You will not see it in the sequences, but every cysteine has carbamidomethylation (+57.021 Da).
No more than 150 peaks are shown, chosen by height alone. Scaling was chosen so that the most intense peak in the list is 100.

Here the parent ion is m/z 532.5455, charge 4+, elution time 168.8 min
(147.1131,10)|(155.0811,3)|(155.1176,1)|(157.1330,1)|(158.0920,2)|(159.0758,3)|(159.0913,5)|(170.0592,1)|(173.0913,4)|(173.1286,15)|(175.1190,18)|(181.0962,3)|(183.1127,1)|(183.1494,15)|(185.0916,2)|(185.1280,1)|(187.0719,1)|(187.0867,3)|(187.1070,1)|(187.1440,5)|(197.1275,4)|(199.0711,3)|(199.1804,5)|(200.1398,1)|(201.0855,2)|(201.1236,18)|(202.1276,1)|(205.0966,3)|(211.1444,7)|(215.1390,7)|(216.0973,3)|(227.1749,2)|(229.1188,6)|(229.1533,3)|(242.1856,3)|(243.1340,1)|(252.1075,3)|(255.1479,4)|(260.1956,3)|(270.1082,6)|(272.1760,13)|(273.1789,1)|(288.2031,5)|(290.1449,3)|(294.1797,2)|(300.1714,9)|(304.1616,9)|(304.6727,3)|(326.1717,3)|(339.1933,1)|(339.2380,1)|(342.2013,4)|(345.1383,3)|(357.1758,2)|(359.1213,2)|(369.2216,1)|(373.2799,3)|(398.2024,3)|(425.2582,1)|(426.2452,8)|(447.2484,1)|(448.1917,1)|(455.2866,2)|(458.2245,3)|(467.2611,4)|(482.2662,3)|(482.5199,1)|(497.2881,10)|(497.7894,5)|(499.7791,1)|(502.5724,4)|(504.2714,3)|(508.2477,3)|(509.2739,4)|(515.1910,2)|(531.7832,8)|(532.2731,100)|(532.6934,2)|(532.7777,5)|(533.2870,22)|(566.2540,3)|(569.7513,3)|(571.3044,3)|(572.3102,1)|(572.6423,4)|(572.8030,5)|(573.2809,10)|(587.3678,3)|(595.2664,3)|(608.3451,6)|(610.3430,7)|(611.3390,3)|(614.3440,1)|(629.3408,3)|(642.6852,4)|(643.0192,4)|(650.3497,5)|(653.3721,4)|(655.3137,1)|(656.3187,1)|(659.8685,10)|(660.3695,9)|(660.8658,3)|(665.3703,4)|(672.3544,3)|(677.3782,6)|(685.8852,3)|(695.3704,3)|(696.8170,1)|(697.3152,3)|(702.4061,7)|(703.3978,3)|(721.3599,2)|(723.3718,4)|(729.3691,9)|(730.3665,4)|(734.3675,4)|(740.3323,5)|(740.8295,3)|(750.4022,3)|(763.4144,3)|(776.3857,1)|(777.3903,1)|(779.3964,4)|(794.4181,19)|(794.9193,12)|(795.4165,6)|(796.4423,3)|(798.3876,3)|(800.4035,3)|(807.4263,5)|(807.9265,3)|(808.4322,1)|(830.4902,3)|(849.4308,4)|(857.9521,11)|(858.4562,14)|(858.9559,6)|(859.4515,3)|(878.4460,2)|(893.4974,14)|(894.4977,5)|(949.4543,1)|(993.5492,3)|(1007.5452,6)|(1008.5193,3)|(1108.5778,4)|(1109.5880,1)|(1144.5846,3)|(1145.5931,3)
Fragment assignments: 175.12 [y(1)+] | 858.46 [y(15)++ iso1] | 893.50 [y(8)+] | 272.18 [a(2)+] | 857.95 [y(15)++] | 300.17 [b(2)+] | 610.34 [y(5)+] | 677.38 [y(12)-NH3++] | 858.96 [y(15)++ iso2] | 1007.55 [y(9)+] | 159.09 [immonium W] | 288.20 [y(2)+] | 894.50 [y(8)+ iso1] | 572.80 [y(10)++] | 807.43 [y(14)++] | 849.43 [y(15)-NH3++] | 685.89 [y(12)++] | 629.34 [y(11)++] | 859.45 [y(15)++ iso3] | 807.93 [y(14)++ iso1] | 504.27 [y(9)++] | 458.22 [internal-ITNE] | 398.20 [internal-NPSV] | 1144.58 [y(10)+] | 796.44 [y(7)+] | 1145.59 [y(10)+ iso1] | 750.40 [y(13)++] | 345.14 [internal-TNE] | 357.18 [internal-NEI] | 158.09 [y(1)-NH3+] | 447.25 [y(8)++] | 808.43 [y(14)++ iso2] | 425.26 [y(3)+] | 273.18 [a(2)+ iso1]
Best candidate: IWITNEIIHNPSVNAHLR
Probability: 99%
Other contenders: nothing close
Formula: C96H151N29O26; Precursor error: +6.8 ppm; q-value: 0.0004; Residues the ladder does not order: I1-W2, S12-V13, N14-A15

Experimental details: The peptides come from proteins digested with trypsin. Peptides were fragmented with HCD and the spectra were recorded on Q Exactive.